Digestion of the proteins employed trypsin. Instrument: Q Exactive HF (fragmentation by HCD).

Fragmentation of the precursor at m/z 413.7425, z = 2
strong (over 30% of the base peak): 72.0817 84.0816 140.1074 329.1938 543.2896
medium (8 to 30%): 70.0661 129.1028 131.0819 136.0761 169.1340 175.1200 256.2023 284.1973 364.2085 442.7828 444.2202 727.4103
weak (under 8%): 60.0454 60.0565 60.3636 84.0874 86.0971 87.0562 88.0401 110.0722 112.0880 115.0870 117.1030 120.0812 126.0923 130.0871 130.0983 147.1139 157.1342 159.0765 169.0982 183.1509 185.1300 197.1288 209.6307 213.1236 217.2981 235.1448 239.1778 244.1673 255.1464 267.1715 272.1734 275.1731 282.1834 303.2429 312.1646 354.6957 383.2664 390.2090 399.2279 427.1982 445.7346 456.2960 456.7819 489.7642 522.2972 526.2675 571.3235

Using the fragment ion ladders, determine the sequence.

A neutral mass of 825.470 Da follows from the precursor at m/z 413.7425 with charge 2+.

y series from the C-terminal end, starting value H2O + H+ (19.018):
y1 175.1200: +156.1022 = R
y2 272.1734: +97.0534 = P
y3 329.1938: +57.0204 = G
y4 444.2202: +115.0264 = D
y5 543.2896: +99.0694 = V
y 727.4103: +184.1207 = maybe A + L/I; order not shown
Step from the last y ion to MH+: 99.07 = V

From the N-terminus, the b series, with one proton (1.007) as its origin:
b 284.1973: +283.1900 = a gap of unknown composition
b 383.2664: +99.0691 = V

That gives V[184.1207]VDGPR; these steps do not settle the rest.

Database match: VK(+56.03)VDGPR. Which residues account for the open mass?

- K(+56.03): calculated 184.121, observed 184.1207
Whole peptide: calculated 825.471 Da, measured 825.470.

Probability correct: 90%
Matched peaks:
72.0817,immonium V
329.1938,y3
543.2896,y5
284.1973,b2
444.2202,y4
70.0661,immonium P
727.4103,y6
364.2085,y6++
256.2023,a2
175.1200,y1
267.1715,b2-NH3
312.1646,y3-NH3
272.1734,y2
255.1464,y2-NH3
427.1982,y4-NH3
383.2664,b3
526.2675,y5-NH3
112.0880,immonium R-NH3
88.0401,immonium D